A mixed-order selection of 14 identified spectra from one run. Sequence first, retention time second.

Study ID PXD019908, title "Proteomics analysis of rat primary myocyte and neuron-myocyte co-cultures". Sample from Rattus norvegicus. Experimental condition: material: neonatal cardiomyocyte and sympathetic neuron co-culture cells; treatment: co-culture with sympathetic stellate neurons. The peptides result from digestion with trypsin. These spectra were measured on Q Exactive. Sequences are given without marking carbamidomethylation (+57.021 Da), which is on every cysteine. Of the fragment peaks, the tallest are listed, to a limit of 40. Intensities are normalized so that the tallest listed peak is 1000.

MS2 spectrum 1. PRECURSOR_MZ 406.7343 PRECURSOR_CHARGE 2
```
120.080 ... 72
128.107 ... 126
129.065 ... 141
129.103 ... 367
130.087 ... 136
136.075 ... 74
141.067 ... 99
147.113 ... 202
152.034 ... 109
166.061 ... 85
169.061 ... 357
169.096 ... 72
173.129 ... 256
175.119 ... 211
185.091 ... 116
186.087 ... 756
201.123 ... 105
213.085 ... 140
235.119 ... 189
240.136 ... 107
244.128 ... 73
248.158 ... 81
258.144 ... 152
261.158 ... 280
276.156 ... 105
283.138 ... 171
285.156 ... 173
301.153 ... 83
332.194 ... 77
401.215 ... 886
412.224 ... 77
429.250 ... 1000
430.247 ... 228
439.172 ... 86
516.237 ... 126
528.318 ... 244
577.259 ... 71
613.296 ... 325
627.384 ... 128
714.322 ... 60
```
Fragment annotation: 147.113 is y1 +K, 261.158 is y2 +N, 332.194 is y3 +A, 429.250 is y4 +P, 528.318 is y5 +V, 627.384 is y6 +V, 186.087 is b2 +GQ, 285.156 is b3 +V, 129.103 is y1-H2O, 130.087 is y1-NH3, 244.128 is y2-NH3, 412.224 is y4-NH3, 169.061 is b2-NH3, 169.096 is internal PA
Shortlist:
1) GQVVPANK 99%
Elution time: 28.0 minutes

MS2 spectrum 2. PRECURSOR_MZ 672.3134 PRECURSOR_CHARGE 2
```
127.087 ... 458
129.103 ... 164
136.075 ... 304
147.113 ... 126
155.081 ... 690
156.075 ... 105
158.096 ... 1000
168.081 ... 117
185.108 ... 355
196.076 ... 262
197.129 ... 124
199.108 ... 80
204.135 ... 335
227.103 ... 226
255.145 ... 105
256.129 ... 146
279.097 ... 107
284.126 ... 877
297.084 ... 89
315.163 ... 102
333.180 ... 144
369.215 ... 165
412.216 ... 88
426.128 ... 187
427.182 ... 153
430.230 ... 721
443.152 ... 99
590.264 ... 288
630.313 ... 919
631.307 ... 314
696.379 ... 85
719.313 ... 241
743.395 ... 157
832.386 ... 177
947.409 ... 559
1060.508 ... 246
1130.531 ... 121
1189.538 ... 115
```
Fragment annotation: 147.113 is y1 +K, 204.135 is y2 +G, 333.180 is y3 +E, 430.230 is y4 +P, 590.264 is y5 +C, 719.313 is y6 +E, 832.386 is y7 +I, 947.409 is y8 +D, 1060.508 is y9 +I, 1189.538 is y10 +E, 155.081 is b2 +GP, 284.126 is b3 +E, 129.103 is y1-H2O, 315.163 is y3-H2O, 412.216 is y4-H2O, 127.087 is a2, 256.129 is a3, 199.108 is internal PE-CO, 227.103 is internal PE
Shortlist:
1) GPEIDIECPEGK 99%
Elution time: 60.7 minutes

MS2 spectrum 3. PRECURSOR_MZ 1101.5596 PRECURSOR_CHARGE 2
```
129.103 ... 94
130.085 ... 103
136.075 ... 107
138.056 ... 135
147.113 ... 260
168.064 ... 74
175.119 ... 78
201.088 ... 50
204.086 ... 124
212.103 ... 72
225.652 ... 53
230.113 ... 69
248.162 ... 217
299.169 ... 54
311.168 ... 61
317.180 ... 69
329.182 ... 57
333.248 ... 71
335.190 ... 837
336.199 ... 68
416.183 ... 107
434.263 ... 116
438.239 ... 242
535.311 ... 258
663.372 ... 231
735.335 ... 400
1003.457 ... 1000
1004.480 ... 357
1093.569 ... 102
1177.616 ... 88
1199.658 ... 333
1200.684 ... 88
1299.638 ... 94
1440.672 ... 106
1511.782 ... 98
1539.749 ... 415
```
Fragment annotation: 147.113 is y1 +K, 248.162 is y2 +T, 335.190 is y3 +S, 434.263 is y4 +V, 535.311 is y5 +T, 663.372 is y6 +Q, 1199.658 is y12, 416.183 is b4, 735.335 is b6 +YR, 1003.457 is b9 +PGN, 1440.672 is b14, 1539.749 is b15 +V, 129.103 is y1-H2O, 130.085 is y1-NH3, 317.180 is y3-H2O, 212.103 is internal NP, 230.113 is internal QT, 299.169 is internal AVQ, 329.182 is internal VQT, 136.075 is Imm-Y
Shortlist:
1) TGQEYRPGNPPTAAVQTVSTK 99%
Elution time: 53.0 minutes

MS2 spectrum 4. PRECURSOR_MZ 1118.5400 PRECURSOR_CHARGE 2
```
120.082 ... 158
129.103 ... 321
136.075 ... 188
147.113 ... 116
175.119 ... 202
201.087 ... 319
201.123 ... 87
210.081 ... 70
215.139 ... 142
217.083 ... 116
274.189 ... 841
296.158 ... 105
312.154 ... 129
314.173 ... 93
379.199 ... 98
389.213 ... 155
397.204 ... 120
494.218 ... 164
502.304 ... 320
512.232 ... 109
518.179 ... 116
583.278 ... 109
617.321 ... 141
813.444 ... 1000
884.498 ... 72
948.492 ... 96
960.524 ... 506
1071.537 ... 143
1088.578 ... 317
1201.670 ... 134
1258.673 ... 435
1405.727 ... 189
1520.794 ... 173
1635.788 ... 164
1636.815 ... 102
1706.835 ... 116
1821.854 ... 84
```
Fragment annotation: 175.119 is y1 +R, 274.189 is y2 +V, 389.213 is y3 +D, 502.304 is y4 +L, 617.321 is y5 +D, 813.444 is y7 +PV, 960.524 is y8 +F, 1088.578 is y9 +Q, 1201.670 is y10 +L, 1258.673 is y11 +G, 1405.727 is y12 +F, 1520.794 is y13 +D, 1635.788 is y14 +D, 1706.835 is y15 +A, 1821.854 is y16 +D, 201.087 is b2 +EA, 314.173 is b3 +L, 1071.537 is y9-NH3, 296.158 is b3-H2O, 397.204 is b4-H2O, 512.232 is b5-H2O, 583.278 is b6-H2O, 215.139 is internal LT, 217.083 is internal TD, 312.154 is internal PVD, 120.082 is Imm-F
Shortlist:
1) EALTDADDFGLQFPVDLDVR 99%
Elution time: 113.1 minutes

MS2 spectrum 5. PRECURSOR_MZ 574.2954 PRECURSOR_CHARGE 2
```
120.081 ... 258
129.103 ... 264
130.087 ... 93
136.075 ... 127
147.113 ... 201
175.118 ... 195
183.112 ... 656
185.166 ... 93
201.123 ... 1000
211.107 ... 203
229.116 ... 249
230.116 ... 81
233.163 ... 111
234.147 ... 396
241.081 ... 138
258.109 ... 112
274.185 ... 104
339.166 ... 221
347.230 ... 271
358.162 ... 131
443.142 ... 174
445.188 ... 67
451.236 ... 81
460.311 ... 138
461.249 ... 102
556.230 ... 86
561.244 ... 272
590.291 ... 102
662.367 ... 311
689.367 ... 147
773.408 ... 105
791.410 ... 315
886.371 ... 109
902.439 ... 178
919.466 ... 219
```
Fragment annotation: 147.113 is y1 +K, 234.147 is y2 +S, 347.230 is y3 +L, 460.311 is y4 +L, 662.367 is y6 +SD, 791.410 is y7 +E, 919.466 is y8 +Q, 229.116 is b2 +EV, 129.103 is y1-H2O, 130.087 is y1-NH3, 773.408 is y7-H2O, 902.439 is y8-NH3, 451.236 is y8-H2O^2, 211.107 is b2-H2O, 339.166 is b3-H2O, 556.230 is b5-NH3, 201.123 is a2, 258.109 is internal QE, 445.188 is internal ESDL
Shortlist:
1) EVQESDLLSK 99%
Elution time: 53.6 minutes

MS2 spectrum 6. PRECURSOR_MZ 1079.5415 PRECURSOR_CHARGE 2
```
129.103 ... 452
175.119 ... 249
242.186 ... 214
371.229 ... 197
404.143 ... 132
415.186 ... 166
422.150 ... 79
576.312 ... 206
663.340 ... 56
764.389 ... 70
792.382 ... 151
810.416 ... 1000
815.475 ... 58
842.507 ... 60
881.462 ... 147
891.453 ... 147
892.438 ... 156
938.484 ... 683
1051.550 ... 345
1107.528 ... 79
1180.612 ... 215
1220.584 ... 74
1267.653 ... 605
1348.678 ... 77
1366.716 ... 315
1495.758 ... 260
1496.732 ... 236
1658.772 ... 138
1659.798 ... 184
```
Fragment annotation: 175.119 is y1 +R, 576.312 is y6, 810.416 is y8 +PH, 881.462 is y9 +A, 938.484 is y10 +G, 1051.550 is y11 +L, 1180.612 is y12 +E, 1267.653 is y13 +S, 1366.716 is y14 +V, 1495.758 is y15 +E, 242.186 is b2 +IK, 371.229 is b3 +E, 663.340 is b5 +EY, 792.382 is b6 +E, 891.453 is b7 +V, 1107.528 is b9 +SE, 1348.678 is b12 +LGA, 764.389 is a6
Shortlist:
1) IKEEYEVSELGAPHGSASVR 99%
Elution time: 56.9 minutes

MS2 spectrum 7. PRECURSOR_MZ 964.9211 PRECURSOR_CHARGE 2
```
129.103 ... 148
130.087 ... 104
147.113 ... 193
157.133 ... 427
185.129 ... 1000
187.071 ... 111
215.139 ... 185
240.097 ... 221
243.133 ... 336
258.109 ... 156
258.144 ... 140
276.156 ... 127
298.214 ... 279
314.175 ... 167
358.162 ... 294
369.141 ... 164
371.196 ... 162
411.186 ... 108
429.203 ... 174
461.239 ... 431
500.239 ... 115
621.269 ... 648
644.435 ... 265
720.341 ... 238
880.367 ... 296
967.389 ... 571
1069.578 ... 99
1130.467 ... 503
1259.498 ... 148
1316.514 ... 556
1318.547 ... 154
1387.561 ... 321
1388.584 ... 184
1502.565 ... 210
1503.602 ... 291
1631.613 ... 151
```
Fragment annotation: 147.113 is y1 +K, 276.156 is y2 +E, 461.239 is y4 +GQ, 621.269 is y5 +C, 720.341 is y6 +V, 880.367 is y7 +C, 967.389 is y8 +S, 1130.467 is y9 +Y, 1259.498 is y10 +E, 1316.514 is y11 +G, 1387.561 is y12 +A, 1502.565 is y13 +D, 1631.613 is y14 +E, 185.129 is b2 +LA, 298.214 is b3 +L, 129.103 is y1-H2O, 130.087 is y1-NH3, 258.144 is y2-H2O, 157.133 is a2, 187.071 is internal DA, 215.139 is internal LE-CO, 240.097 is internal QE-H2O, 243.133 is internal LE, 258.109 is internal QE, 358.162 is internal LED
Shortlist:
1) LALEDAGEYSCVCGQEK 99%
Elution time: 65.4 minutes

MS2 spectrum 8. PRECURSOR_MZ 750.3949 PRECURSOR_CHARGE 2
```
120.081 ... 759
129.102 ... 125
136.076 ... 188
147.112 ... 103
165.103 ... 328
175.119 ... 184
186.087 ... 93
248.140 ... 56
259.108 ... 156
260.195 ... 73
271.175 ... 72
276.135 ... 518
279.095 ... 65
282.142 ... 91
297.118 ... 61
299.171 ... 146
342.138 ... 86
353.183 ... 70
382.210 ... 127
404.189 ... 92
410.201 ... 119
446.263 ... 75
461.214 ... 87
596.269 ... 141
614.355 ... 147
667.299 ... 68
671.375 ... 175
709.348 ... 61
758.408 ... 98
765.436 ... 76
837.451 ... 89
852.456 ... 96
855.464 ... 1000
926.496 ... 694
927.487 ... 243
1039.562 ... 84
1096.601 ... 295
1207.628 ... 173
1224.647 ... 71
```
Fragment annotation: 147.112 is y1 +K, 260.195 is y2 +L, 446.263 is y4 +GE, 614.355 is y6 +PA, 671.375 is y7 +G, 758.408 is y8 +S, 855.464 is y9 +P, 926.496 is y10 +A, 1039.562 is y11 +I, 1096.601 is y12 +G, 1224.647 is y13 +Q, 276.135 is b2 +FQ, 404.189 is b3 +Q, 461.214 is b4 +G, 129.102 is y1-H2O, 837.451 is y9-H2O, 1207.628 is y13-NH3, 259.108 is b2-NH3, 248.140 is a2, 186.087 is internal QG, 299.171 is internal QGI, 410.201 is internal PSGPA, 120.081 is Imm-F
Shortlist:
1) FQQGIAPSGPAGELK 99%
Elution time: 62.4 minutes

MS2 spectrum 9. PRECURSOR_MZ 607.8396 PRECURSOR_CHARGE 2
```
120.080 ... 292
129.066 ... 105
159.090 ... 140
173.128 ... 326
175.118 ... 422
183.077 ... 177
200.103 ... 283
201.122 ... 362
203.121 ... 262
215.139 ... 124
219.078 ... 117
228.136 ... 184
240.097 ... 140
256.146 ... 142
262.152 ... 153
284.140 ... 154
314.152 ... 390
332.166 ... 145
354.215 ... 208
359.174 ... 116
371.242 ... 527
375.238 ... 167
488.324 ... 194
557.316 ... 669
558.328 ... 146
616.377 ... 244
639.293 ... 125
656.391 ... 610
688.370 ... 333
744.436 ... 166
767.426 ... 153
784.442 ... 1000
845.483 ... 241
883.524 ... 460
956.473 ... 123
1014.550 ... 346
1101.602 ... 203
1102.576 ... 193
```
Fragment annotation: 175.118 is y1 +R, 371.242 is y3 +PV, 557.316 is y4 +W, 656.391 is y5 +V, 784.442 is y6 +Q, 883.524 is y7 +V, 1014.550 is y8 +M, 1101.602 is y9 +S, 201.122 is b2 +LS, 332.166 is b3 +M, 354.215 is y3-NH3, 767.426 is y6-NH3, 314.152 is b3-H2O, 173.128 is a2, 219.078 is internal SM, 228.136 is internal VQ, 256.146 is internal WP-CO, 284.140 is internal WP, 359.174 is internal MVQ, 159.090 is Imm-W
Shortlist:
1) LSMVQVWPVR 99%
Elution time: 93.8 minutes

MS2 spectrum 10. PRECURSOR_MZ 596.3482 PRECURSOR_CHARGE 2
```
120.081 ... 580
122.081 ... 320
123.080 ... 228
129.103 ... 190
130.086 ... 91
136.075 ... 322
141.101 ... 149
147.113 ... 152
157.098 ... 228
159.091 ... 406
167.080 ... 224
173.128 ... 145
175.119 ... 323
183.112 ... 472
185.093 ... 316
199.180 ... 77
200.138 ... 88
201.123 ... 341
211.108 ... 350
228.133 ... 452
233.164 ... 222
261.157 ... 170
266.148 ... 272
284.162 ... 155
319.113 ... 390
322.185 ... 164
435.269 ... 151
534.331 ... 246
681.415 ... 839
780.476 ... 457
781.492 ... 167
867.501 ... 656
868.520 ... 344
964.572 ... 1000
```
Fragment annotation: 175.119 is y1 +R, 322.185 is y2 +F, 435.269 is y3 +I, 534.331 is y4 +V, 681.415 is y5 +F, 780.476 is y6 +V, 867.501 is y7 +S, 964.572 is y8 +P, 228.133 is b2 +LN, 211.108 is b2-NH3, 200.138 is a2, 233.164 is internal IF-CO, 261.157 is internal IF, 120.081 is Imm-F
Shortlist:
1) LNPSVFVIFR 99%
Elution time: 107.2 minutes

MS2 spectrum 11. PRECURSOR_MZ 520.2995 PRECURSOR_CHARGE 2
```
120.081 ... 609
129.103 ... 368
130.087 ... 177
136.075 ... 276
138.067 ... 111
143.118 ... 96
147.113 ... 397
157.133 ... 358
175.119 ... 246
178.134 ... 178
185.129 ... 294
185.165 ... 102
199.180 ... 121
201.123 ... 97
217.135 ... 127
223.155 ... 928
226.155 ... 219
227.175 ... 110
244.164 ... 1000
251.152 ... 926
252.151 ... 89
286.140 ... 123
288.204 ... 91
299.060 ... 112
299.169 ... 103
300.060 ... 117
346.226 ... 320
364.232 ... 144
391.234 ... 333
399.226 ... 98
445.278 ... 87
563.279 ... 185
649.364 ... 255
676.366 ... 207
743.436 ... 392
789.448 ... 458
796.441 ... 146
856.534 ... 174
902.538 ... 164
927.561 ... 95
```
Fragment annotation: 147.113 is y1 +K, 244.164 is y2 +P, 391.234 is y3 +F, 563.279 is y5 +GD, 676.366 is y6 +L, 789.448 is y7 +L, 902.538 is y8 +L, 251.152 is b2 +HL, 364.232 is b3 +L, 649.364 is b6 +LGD, 796.441 is b7 +F, 129.103 is y1-H2O, 130.087 is y1-NH3, 226.155 is y2-H2O, 346.226 is b3-H2O, 223.155 is a2, 199.180 is internal LL-CO, 227.175 is internal LL, 286.140 is internal LGD, 399.226 is internal LLGD, 120.081 is Imm-F
Shortlist:
1) HLLLGDFPK 99%
Elution time: 77.6 minutes

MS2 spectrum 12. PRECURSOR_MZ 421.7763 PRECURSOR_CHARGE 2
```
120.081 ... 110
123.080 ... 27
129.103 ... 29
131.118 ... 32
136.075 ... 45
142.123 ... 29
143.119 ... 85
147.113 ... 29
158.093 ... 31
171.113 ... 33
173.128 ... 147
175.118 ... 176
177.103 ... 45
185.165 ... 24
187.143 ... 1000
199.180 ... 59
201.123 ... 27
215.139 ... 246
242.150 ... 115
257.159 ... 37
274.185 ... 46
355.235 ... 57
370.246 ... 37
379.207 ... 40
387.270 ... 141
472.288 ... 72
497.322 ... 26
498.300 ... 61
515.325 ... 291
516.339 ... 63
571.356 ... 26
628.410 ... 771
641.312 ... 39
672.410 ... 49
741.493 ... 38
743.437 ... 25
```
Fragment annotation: 175.118 is y1 +R, 274.185 is y2 +V, 387.270 is y3 +L, 515.325 is y4 +Q, 628.410 is y5 +L, 741.493 is y6 +L, 215.139 is b2 +TL, 158.093 is y1-NH3, 257.159 is y2-NH3, 370.246 is y3-NH3, 498.300 is y4-NH3, 187.143 is a2, 242.150 is internal LQ
Shortlist:
1) TLLQLVR 99%
Elution time: 80.4 minutes

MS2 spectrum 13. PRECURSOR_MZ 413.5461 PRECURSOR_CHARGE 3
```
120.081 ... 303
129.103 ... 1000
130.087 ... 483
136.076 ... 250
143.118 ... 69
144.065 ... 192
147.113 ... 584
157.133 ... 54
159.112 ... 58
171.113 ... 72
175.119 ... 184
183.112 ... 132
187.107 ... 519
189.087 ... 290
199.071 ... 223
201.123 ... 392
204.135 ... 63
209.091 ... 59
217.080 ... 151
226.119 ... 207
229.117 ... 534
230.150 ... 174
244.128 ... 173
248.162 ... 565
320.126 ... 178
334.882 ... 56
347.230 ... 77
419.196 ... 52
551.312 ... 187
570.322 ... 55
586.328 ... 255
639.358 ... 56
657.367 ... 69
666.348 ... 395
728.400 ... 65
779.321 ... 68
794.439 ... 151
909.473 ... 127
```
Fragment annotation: 147.113 is y1 +K, 248.162 is y2 +T, 347.230 is y3 +V, 551.312 is y5 +GF, 666.348 is y6 +D, 794.439 is y7 +K, 909.473 is y8 +D, 229.117 is b2 +ID, 129.103 is y1-H2O, 130.087 is y1-NH3, 230.150 is y2-H2O, 201.123 is a2, 189.087 is internal DT-CO, 199.071 is internal DT-H2O, 217.080 is internal DT, 244.128 is internal DK, 320.126 is internal DGF, 419.196 is internal DGFV, 120.081 is Imm-F
Shortlist:
1) IDTDKDGFVTK 99%
Elution time: 43.5 minutes

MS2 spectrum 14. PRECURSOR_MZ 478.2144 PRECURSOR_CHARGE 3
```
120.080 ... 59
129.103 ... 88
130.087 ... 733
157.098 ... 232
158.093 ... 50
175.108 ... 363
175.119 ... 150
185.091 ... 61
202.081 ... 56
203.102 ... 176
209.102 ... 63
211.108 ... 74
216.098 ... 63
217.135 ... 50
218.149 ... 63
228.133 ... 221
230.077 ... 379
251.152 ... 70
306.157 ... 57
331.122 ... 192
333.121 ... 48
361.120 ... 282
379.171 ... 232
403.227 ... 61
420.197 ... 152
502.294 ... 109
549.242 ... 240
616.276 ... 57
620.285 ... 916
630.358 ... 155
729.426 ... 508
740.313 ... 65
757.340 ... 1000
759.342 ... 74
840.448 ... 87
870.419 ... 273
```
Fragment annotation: 175.119 is y1 +R, 306.157 is y2 +M, 420.197 is y3 +N, 549.242 is y4 +E, 620.285 is y5 +A, 757.340 is y6 +H, 379.171 is y6^2, 870.419 is y7 +I, 203.102 is b2 +TT, 158.093 is y1-NH3, 740.313 is y6-NH3, 185.091 is b2-H2O, 175.108 is a2, 202.081 is internal ND-CO, 209.102 is internal HA, 216.098 is internal TN, 230.077 is internal ND, 331.122 is internal TND
Shortlist:
1) TTNDMIHAENMR 99%
Apparently also in the isolation window: VQVQVVER, charge 2, m/z 478.78; its peaks: 228.133 is b2, 403.227 is y3, 502.294 is y4, 630.358 is y5, 729.426 is y6
Elution time: 46.4 minutes